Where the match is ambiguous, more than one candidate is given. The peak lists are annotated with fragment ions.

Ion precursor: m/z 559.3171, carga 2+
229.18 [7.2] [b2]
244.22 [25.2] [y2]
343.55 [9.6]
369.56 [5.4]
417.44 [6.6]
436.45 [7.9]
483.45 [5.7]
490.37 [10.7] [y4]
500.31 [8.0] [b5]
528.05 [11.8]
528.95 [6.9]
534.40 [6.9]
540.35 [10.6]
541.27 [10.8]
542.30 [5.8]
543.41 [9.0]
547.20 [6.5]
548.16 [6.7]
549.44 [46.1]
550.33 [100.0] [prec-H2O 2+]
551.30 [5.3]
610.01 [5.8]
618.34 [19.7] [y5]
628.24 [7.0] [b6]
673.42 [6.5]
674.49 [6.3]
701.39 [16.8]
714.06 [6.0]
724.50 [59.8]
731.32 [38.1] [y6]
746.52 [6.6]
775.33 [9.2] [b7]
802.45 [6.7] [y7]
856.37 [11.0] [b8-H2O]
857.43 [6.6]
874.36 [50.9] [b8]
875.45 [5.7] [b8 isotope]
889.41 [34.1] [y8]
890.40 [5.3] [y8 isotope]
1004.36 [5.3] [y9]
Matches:
1. IDSALQFVPK | 99%
Chemical formula: C52H84N12O15
Monoisotopic mass: 1116.6179 Da
Bonds covered: 8 of 9
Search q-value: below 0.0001
Protein match: Class II aldolase/adducin N-terminal domain-containing protein (BEMITA_LOCUS12856, A0A9P0F8T5)
Organism: Bemisia tabaci
Measured neutral mass: 1116.620 Da

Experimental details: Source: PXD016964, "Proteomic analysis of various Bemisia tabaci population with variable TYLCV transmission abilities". The sample material stems from Bemisia tabaci. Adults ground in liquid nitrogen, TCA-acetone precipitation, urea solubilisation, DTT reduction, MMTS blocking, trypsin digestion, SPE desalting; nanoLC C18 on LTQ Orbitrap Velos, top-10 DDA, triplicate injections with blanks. Recorded for this sample: material: whole adult insects; medium: cotton seedlings. The digesting enzyme was trypsin. Data were collected on LTQ Orbitrap Velos. Low-resolution MS/MS; allow 0.5 m/z on fragment masses.